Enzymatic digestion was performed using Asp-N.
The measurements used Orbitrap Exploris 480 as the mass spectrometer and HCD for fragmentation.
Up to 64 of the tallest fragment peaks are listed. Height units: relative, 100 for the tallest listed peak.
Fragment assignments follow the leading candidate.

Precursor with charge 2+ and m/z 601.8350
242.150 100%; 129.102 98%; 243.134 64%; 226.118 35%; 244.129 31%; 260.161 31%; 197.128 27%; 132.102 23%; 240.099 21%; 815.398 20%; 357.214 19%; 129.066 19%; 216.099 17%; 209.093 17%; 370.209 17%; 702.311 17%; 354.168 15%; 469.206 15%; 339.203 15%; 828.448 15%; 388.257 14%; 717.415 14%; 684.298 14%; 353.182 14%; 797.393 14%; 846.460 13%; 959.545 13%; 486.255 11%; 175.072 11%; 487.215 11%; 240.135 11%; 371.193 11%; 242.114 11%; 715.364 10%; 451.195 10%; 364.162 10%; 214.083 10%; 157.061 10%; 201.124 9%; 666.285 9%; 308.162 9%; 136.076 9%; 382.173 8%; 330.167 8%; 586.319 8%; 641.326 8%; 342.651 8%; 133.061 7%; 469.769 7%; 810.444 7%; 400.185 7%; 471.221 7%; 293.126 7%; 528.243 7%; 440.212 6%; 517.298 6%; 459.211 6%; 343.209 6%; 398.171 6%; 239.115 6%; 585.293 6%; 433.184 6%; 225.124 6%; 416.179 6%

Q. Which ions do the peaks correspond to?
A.
* 132.102 = y1 +L
* 260.161 = y2 +Q
* 388.257 = y3 +K
* 517.298 = y4 +E
* 717.415 = y6 +SL
* 846.460 = y7 +E
* 959.545 = y8 +I
* 244.129 = b2 +DK
* 357.214 = b3 +I
* 486.255 = b4 +E
* 242.150 = y2-H2O
* 243.134 = y2-NH3
* 828.448 = y7-H2O
* 226.118 = b2-H2O
* 339.203 = b3-H2O
* 330.167 = internal IES
* 459.211 = internal ESLE

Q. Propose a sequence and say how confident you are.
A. DKIESLEKQL [near certain, 99%]

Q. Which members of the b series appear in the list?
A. b2, b3 and b4.

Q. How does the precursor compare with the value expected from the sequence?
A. Calculated m/z 601.8350 implies an error of 0.0 ppm.